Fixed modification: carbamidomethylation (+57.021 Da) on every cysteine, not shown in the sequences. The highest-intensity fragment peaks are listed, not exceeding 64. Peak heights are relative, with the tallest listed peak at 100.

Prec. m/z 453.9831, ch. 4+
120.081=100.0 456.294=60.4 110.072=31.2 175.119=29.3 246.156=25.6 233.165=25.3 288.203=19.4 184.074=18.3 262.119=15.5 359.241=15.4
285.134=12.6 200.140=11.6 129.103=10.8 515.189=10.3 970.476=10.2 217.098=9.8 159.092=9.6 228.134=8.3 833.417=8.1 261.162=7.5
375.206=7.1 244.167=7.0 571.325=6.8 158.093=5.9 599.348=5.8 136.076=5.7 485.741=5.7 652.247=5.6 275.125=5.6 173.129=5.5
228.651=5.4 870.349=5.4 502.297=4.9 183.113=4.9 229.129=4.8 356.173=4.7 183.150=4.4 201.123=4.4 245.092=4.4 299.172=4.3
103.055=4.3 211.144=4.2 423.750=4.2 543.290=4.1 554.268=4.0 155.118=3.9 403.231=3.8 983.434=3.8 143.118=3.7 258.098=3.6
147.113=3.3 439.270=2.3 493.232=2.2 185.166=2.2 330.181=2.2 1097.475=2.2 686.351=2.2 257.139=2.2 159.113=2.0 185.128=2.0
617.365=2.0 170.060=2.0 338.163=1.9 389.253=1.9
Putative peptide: LFNLAFHHFDDPLAR
Conf.: almost certain, 99%
Calculated monoisotopic mass: 1811.9107 Da
Mass error: -4.1 ppm
Organism: Neurospora crassa
Measured neutral mass: 1811.903 Da
Annotation: immonium F = 120.081 | y4 = 456.294 | immonium H = 110.072 | y1 = 175.119 | y2 = 246.156 | a2 = 233.165 | internal-FN = 262.119 | y3 = 359.241 | internal-FH = 285.134 | internal-NL-CO = 200.140 | internal-HFDD = 515.189 | y8 = 970.476 | internal-NL = 228.134 | y7 = 833.417 | b2 = 261.162 | b3 = 375.206 | y5 = 571.325 | y1-NH3 = 158.093 | y8^2+ = 485.741 | internal-HH = 275.125 | y4^2+ = 228.651 | y2-NH3 = 229.129 | internal-AFH = 356.173 | internal-PL-CO = 183.150 | internal-NLA = 299.172 | internal-PL = 211.144 | y9^2+ = 554.268 | y4-NH3 = 439.270 | internal-AFHH = 493.232 | y6 = 686.351 | internal-FH-CO = 257.139 | internal-LA = 185.128

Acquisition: The sample was taken from Neurospora crassa. The sample: strain: FGSC 2489; genotype: wild type; medium: Vogel's salts, pre-grown on 2% sucrose; treatment: D-galacturonic acid + L-rhamnose; dose: 1 mM each; time: 2 minute. The peptides come from proteins digested with trypsin. Instrument = Q Exactive.